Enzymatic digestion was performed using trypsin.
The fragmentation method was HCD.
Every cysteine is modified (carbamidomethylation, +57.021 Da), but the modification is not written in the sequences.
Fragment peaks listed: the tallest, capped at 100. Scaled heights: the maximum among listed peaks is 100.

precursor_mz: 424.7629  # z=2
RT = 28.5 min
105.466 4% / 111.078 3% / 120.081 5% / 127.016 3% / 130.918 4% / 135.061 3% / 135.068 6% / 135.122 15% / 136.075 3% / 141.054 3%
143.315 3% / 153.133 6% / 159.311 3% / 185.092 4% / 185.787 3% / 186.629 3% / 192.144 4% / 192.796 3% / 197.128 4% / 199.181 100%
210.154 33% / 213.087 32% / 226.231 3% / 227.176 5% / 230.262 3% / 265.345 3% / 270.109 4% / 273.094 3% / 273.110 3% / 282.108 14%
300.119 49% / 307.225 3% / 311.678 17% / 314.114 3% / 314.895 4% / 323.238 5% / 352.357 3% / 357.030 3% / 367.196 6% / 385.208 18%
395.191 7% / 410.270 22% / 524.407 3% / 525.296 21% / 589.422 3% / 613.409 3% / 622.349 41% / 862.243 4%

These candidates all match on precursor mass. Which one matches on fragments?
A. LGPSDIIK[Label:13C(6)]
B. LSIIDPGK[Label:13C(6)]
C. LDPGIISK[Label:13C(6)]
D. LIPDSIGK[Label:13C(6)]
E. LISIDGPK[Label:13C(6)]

D, i.e. LIPDSIGK[Label:13C(6)]. b and y ions with a match: 1 for A, 2 for B, 1 for C, 8 for D and 4 for E.

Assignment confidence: 0.99
Assigned peaks: 135.122 = y1-H2O+, 153.133 = y1+, 185.092 = internal-PD-CO, 192.144 = y2-H2O+, 197.128 = y4-NH3++, 199.181 = a2+, 210.154 = y2+, 213.087 = internal-PD, 227.176 = b2+, 282.108 = internal-PDS-H2O, 300.119 = internal-PDS, 311.678 = y6++, 323.238 = y3+, 410.270 = y4+, 525.296 = y5+, 622.349 = y6+